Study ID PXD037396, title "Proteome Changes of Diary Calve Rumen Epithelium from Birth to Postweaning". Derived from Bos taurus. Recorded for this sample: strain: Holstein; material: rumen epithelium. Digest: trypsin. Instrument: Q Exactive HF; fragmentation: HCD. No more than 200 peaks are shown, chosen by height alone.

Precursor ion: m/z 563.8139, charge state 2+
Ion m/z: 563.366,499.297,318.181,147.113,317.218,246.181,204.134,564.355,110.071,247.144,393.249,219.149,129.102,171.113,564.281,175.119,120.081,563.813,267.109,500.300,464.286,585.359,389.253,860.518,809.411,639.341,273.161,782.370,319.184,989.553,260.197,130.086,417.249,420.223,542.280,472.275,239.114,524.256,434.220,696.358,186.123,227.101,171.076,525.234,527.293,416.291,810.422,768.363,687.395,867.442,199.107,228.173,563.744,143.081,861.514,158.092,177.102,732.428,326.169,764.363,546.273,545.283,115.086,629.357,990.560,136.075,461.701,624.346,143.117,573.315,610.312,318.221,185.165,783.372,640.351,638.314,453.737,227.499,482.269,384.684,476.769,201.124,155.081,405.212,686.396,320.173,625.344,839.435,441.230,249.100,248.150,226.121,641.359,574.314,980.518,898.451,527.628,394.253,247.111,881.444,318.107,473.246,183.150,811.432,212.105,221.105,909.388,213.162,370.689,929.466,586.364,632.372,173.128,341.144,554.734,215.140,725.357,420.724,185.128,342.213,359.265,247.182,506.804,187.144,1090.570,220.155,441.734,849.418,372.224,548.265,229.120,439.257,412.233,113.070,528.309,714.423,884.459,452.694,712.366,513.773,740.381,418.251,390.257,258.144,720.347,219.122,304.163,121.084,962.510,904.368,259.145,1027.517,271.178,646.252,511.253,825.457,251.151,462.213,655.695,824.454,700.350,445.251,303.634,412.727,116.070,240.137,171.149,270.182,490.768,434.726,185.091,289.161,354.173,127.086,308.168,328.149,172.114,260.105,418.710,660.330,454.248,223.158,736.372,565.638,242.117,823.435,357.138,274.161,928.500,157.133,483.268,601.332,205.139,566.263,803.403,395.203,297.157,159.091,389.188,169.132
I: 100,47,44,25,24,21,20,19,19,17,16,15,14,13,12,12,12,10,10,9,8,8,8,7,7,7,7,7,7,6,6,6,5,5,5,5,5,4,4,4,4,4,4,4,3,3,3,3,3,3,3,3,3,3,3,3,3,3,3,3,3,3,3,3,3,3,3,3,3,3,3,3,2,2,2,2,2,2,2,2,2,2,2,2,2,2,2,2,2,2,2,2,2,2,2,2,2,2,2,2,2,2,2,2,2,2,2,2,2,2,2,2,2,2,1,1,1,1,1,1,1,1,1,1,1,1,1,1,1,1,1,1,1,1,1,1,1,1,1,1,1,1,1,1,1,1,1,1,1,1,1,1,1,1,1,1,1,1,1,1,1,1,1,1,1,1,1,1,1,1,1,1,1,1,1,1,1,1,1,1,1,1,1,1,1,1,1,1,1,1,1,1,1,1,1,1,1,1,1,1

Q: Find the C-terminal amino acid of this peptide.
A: Lysine, symbol K.

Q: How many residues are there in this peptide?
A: The peptide has 9 residues.

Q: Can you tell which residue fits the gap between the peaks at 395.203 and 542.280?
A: The distance between the peaks is 147.077, which fits the residue mass of phenylalanine (F), 147.068.

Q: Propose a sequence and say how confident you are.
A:
1) HEKFPEVLK (confidence 0.99)

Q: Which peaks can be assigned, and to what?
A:
* 110.071 = immonium H
* 120.081 = immonium F
* 121.084 = immonium F isotope
* 129.102 = y1-H2O
* 130.086 = y1-NH3
* 147.113 = y1
* 239.114 = a2
* 249.100 = b2-H2O
* 260.197 = y2
* 267.109 = b2
* 326.169 = internal PEV
* 359.265 = y3
* 384.684 = b6++
* 395.203 = b3
* 405.212 = internal EKF
* 434.220 = b7++
* 439.257 = internal PEVL
* 490.768 = b8++
* 524.256 = b4-H2O
* 525.234 = b4-NH3
* 542.280 = b4
* 563.813 = precursor++
* 585.359 = y5
* 586.364 = y5 isotope
* 714.423 = y6-H2O
* 732.428 = y6
* 768.363 = b6
* 839.435 = a7
* 849.418 = b7-H2O
* 860.518 = y7
* 861.514 = y7 isotope
* 867.442 = b7
* 962.510 = b8-H2O
* 980.518 = b8
* 989.553 = y8
* 990.560 = y8 isotope

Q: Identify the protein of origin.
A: Creatine kinase B-type (CKB, Q5EA61), residues 305 to 313.

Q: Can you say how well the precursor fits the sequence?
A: m/z (calc) = 563.8164; error = -4.4 ppm.